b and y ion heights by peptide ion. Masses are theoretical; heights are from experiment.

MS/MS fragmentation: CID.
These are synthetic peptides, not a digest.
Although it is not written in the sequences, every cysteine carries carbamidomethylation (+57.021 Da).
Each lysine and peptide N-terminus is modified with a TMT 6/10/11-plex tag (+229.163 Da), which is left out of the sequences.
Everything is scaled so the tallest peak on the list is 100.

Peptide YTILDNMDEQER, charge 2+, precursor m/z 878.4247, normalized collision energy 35
393.234	13	b1+
432.220	9	y3+
494.281	16	b2+
561.263	53	y4+
607.365	20	b3+
676.290	5	y5+
720.449	22	b4+
807.330	7	y6+
835.476	100	b5+
921.373	88	y7+
949.519	11	b6+
1036.400	18	y8+
1080.560	9	b7+
1149.484	27	y9+
1195.587	51	b8+
1262.568	12	y10+
1324.629	10	b9+
1363.616	21	y11+
1452.688	3	b10+
1581.730	10	b11+

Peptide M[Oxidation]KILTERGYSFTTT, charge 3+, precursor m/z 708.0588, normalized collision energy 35
638.314	33	y11++
901.008	33	b11++
951.532	100	b12++
1002.055	33	b13++

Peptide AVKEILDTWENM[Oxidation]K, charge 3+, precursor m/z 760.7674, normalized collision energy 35
376.276	10	y1+
443.792	20	b4++
500.334	20	b5++
556.876	25	b6++
614.389	100	b7++
637.354	15	y3+
664.913	20	b8++
822.474	40	b10++
879.496	15	b11++
952.476	10	y5+
990.547	10	y12++
1053.524	25	y6+
1168.551	5	y7+